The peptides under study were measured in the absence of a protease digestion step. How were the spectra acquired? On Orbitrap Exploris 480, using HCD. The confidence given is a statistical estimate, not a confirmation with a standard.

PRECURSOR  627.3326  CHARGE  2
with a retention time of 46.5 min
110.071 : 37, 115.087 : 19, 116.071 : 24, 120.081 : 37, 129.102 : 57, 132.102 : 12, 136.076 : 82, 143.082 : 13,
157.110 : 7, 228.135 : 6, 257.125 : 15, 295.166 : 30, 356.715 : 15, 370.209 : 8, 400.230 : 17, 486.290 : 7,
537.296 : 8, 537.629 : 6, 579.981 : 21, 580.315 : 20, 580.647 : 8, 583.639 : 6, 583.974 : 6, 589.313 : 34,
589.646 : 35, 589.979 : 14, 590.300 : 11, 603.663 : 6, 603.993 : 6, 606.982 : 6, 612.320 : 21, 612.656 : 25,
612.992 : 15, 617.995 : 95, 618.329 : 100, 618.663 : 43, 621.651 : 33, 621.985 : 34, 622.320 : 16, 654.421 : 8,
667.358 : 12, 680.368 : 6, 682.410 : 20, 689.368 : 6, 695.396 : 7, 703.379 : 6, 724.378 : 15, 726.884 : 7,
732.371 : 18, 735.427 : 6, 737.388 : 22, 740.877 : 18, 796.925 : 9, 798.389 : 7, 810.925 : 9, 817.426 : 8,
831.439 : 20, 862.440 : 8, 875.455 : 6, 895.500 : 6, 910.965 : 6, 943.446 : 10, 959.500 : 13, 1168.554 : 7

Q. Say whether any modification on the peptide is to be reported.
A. Yes. Modification entry: oxidation on M7.

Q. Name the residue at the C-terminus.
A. It is leucine or isoleucine (L/I).

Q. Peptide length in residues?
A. 11 residues in total.

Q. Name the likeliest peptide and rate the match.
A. AANLKSM[Oxidation]VQYL
Estimated confidence: firm, 99%

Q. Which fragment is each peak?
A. 115.087 a2; 132.102 y1; 136.076 immonium Y; 143.082 b2; 257.125 b3; 295.166 y2; 370.209 b4; 618.329 prec-H2O 2+; 732.371 b7; 831.439 b8; 895.500 b9-CH4SO; 959.500 b9

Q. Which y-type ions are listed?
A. y1 and y2.

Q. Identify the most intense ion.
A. That's prec-H2O 2+ at m/z 618.329, in other words the whole peptide after loss of water.

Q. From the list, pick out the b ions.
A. b2, b3, b4, b7, b8 and b9.